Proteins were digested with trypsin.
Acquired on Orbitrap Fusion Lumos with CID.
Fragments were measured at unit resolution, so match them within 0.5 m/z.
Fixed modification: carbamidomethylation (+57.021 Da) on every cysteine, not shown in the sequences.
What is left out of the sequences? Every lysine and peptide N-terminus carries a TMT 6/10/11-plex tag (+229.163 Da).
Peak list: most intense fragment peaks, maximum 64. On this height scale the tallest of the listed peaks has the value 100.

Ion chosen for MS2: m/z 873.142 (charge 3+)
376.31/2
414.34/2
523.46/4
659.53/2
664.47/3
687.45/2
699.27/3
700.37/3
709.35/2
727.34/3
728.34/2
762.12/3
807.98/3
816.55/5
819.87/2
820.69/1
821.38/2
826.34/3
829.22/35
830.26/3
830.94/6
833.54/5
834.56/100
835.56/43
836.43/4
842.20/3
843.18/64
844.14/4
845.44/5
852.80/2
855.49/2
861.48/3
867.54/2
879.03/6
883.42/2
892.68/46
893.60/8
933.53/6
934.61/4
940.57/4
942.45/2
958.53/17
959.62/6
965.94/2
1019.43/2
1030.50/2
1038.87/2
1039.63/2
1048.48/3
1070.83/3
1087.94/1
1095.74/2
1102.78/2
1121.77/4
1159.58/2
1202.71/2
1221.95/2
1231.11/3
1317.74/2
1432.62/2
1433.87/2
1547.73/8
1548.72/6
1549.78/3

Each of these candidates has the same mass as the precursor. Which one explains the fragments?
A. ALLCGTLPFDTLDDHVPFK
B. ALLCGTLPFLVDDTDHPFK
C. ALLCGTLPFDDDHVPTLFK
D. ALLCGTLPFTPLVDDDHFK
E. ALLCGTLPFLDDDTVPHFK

Option C: ALLCGTLPFDDDHVPTLFK. The b and y ions that match come to 14 for A, 13 for B, 22 for C, 13 for D and 13 for E.

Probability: 99%
Interpreted peaks: 523.46 y2 | 816.55 y5-H2O | 834.56 y5 | 835.56 y5 iso1 | 843.18 b13++ | 845.44 b6 | 892.68 b14++ | 933.53 y6 | 934.61 y6 iso1 | 940.57 b7-H2O | 958.53 b7 | 959.62 b7 iso1 | 1048.48 b17++ | 1121.77 b18++ | 1202.71 b9 | 1432.62 b11 | 1547.73 b12 | 1548.72 b12 iso1